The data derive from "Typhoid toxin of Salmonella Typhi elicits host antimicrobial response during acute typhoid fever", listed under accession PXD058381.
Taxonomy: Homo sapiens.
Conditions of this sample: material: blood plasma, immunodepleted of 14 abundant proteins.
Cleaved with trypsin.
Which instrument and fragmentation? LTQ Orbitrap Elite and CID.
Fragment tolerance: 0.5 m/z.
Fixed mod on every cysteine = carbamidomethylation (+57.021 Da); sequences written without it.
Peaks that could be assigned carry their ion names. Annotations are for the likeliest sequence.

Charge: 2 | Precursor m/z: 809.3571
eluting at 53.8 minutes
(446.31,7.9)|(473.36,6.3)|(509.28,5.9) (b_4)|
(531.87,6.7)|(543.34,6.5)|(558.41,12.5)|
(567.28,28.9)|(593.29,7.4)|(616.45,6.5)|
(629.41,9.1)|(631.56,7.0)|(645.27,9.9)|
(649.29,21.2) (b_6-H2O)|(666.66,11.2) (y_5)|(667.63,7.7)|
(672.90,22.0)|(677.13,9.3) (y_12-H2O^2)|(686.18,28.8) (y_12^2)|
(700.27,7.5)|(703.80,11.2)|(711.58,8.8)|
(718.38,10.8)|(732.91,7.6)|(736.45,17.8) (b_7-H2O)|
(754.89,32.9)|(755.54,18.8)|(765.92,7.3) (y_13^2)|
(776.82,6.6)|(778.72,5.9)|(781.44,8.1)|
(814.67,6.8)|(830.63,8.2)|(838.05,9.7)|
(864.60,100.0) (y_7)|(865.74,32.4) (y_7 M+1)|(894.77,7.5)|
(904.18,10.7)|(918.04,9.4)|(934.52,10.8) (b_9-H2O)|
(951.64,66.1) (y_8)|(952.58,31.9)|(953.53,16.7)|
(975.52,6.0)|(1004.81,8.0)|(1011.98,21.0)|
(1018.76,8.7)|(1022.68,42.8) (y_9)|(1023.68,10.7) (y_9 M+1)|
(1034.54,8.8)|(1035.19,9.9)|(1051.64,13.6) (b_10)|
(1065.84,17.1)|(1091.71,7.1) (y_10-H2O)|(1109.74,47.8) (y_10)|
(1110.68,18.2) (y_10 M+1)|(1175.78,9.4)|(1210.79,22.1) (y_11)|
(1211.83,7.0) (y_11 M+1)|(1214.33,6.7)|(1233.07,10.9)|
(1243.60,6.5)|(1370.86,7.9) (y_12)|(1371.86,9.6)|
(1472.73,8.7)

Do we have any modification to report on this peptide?
No modification to report.

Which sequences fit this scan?
SCCTSASPTVCFLK
Posterior probability: 0.99
Runners-up: nothing close

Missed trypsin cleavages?
Missed sites: 0.

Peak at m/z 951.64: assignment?
Ion y_8 is the peak at m/z 951.64: the last 8 residues (SPTVCFLK), charge 1+.

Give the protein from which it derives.
Vitamin D-binding protein (GC, P02774), residues 188 to 201.